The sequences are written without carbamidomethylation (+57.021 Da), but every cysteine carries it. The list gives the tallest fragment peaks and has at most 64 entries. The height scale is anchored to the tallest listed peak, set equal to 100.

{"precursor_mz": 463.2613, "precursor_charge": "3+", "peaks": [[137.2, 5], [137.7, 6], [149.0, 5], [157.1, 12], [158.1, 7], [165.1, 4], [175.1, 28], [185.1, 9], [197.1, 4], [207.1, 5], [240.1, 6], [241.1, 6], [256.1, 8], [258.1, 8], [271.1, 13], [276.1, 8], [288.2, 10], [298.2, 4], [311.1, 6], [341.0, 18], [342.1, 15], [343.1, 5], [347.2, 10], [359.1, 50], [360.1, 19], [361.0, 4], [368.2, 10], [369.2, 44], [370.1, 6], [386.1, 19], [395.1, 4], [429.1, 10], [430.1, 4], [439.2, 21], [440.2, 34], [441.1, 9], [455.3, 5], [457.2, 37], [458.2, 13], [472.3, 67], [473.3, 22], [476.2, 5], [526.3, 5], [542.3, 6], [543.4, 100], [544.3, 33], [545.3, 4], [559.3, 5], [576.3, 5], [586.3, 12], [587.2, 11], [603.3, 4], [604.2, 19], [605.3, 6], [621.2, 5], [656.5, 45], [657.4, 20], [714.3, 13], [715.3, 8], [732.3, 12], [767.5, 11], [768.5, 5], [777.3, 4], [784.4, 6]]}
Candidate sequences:
1. QEQAFQLALAIR | high
Calculated monoisotopic mass: 1386.7619 Da | Precursor error: +0.1 ppm | Matched intensity: 77% | Source protein: 5-methyltetrahydropteroyltriglutamate--homocysteine methyltransferase (metE, Q117R7) | Species: Trichodesmium erythraeum | Measured neutral mass: 1386.762 Da | Residues the ladder does not order: Q1-E2
Matched peaks:
  175.1 y1
  288.2 y2
  359.1 y3
  472.3 y4
  543.4 y5
  656.5 y6
  784.4 y7
  258.1 b2
  386.1 b3
  457.2 b4
  604.2 b5
  732.3 b6
  157.1 y1-H2O
  271.1 y2-NH3
  455.3 y4-NH3
  526.3 y5-NH3
  767.5 y7-NH3
  240.1 b2-H2O
  368.2 b3-H2O
  369.2 b3-NH3
  439.2 b4-H2O
  440.2 b4-NH3
  586.3 b5-H2O
  714.3 b6-H2O
  576.3 a5
  370.1 b3-NH3+i
  441.1 b4-NH3+i
  458.2 b4+i
  473.3 y4+i
  544.3 y5+i
  605.3 b5+i
  657.4 y6+i
  768.5 y7-NH3+i

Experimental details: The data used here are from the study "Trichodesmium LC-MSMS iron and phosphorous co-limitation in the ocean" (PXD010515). The sample originates from Trichodesmium erythraeum IMS101. Sample details: strain: IMS101. Protease: trypsin. Acquisition instrument: Orbitrap Fusion. Fragment masses are of low resolution, good to about 0.5 m/z.